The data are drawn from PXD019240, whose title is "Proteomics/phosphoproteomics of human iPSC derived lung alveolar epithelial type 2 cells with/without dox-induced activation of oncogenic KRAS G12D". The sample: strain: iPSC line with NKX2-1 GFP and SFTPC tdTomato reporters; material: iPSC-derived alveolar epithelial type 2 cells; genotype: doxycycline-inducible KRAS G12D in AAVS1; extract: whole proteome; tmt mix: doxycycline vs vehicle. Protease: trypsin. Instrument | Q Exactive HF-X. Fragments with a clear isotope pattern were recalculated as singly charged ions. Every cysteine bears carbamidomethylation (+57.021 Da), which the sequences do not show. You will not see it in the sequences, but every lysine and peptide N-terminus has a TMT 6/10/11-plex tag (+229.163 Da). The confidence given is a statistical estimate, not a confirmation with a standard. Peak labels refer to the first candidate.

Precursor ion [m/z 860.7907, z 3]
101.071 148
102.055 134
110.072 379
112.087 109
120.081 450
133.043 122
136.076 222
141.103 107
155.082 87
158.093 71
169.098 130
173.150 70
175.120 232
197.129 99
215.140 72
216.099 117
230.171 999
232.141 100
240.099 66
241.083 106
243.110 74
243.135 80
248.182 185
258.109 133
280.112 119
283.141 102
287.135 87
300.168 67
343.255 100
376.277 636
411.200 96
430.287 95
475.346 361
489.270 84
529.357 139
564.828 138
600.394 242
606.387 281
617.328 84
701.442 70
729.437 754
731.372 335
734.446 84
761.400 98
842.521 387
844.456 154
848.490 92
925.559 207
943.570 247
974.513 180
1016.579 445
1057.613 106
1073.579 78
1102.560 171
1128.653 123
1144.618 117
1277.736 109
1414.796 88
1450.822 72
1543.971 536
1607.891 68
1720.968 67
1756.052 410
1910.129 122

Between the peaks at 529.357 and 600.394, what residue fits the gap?
They sit 71.037 apart, and that matches alanine (A) (residue mass 71.037).

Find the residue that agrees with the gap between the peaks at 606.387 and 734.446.
Between the peaks lies a gap of 128.059, matching glutamine (Q), for which the residue mass is 128.059.

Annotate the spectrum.
376.28 is y1, 475.35 is y2, 606.39 is y3, 734.45 is y4, 848.49 is y5, 1016.58 is y7, 343.26 is b1, 430.29 is b2, 529.36 is b3, 600.39 is b4, 729.44 is b5, 842.52 is b6, 943.57 is b7, 1057.61 is b8, 1128.65 is b9, 925.56 is b7-H2O, 701.44 is a5, 283.14 is internal PAN, 287.14 is internal TNA, 411.20 is internal PANQ, 101.07 is Q immonium, 102.06 is E immonium, 120.08 is F immonium, 133.04 is C(cam) immonium, 230.17 is intact tag

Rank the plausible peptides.
LSVAEITNACFEPANQMVK
ID confidence: 99%